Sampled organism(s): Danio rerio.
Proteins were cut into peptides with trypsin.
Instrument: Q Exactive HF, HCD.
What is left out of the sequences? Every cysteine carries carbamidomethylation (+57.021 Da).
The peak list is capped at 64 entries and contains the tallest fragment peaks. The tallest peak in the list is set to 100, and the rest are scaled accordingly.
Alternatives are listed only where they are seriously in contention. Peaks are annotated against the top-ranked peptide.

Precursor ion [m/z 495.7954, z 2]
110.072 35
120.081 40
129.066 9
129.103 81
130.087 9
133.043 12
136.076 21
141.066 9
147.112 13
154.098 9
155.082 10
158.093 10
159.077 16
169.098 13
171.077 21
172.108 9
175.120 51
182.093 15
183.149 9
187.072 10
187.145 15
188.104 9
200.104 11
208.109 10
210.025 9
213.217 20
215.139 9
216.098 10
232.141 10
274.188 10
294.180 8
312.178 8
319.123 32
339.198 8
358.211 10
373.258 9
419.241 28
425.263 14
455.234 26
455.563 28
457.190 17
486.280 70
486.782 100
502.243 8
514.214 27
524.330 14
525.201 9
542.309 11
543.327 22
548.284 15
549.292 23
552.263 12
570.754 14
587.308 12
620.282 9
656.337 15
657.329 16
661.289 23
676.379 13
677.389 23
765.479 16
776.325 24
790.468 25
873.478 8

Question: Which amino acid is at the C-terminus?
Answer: Residue: arginine (R).

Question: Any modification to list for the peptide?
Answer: No, none.

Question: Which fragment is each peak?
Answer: 175.120 (y1), 312.178 (y2), 425.263 (y3), 524.330 (y4), 765.479 (y6), 339.198 (b3), 158.093 (y1-NH3), 208.109 (b2-H2O), 110.072 (Imm-H)

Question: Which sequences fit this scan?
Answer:
* QPLQVLHR [very high]

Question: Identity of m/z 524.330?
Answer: m/z: 524.330 | Ion: y4 | Description: the last 4 residues (VLHR), charge 1+

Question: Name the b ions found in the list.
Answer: b3.